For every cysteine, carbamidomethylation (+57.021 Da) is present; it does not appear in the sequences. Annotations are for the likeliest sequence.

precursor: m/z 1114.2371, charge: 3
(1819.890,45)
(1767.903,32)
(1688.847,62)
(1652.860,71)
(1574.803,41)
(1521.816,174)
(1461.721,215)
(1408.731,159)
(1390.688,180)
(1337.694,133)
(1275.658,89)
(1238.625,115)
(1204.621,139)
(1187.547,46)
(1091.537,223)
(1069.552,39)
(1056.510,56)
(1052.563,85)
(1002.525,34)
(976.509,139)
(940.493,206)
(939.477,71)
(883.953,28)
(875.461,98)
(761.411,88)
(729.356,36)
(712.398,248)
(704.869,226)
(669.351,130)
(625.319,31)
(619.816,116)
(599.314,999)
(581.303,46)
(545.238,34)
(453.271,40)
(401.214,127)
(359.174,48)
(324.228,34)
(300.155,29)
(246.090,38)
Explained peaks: 729.356: y14^2, 1056.510: y10, 1187.547: y11
Proposed peptide: IFDGPIALSGSIATGEAVLAAQAMGADFAYVGTR
Certainty: 0.60
Other contenders: anything else, probability 0.40

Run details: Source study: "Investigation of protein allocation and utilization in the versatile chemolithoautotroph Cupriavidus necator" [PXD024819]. Sampled organism(s): Cupriavidus necator H16. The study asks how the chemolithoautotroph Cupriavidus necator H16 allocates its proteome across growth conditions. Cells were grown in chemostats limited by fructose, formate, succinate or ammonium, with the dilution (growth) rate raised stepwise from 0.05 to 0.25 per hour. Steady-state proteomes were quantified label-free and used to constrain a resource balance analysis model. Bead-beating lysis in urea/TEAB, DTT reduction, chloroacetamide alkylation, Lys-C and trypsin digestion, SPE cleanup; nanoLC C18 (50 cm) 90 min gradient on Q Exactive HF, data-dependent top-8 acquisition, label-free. The digesting enzyme was trypsin. Acquired on Q Exactive HF with HCD.